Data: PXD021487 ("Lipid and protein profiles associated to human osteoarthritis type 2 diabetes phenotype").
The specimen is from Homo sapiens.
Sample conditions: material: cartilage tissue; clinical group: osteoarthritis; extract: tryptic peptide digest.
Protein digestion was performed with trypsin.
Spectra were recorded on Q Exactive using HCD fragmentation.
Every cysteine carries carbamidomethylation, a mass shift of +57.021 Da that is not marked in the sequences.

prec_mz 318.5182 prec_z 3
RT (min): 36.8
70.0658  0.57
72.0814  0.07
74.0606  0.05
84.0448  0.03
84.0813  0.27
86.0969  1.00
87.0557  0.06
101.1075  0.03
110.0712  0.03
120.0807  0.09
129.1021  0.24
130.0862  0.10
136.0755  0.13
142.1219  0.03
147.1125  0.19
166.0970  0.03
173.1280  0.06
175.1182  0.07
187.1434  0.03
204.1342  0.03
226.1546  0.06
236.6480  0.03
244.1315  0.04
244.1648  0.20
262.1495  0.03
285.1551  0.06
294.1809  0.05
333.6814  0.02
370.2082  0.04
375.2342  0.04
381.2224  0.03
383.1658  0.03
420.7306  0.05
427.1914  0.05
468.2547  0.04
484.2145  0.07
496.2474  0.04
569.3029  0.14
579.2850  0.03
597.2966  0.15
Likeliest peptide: LTAFGGFLK (confidence 0.45); INGSIPAGPK (confidence 0.05)
The fragments do not clearly separate these candidates.
Measured neutral mass: 952.533 Da
Peaks accounted for, assuming the first: 74.0606 = y1++ | 84.0813 = imm K-NH3 | 86.0969 = imm L/I | 101.1075 = imm K | 120.0807 = imm F | 129.1021 = y1-H2O | 130.0862 = y1-NH3 | 147.1125 = y1 | 187.1434 = a2 | 204.1342 = y3++ | 370.2082 = y7++ | 420.7306 = y8++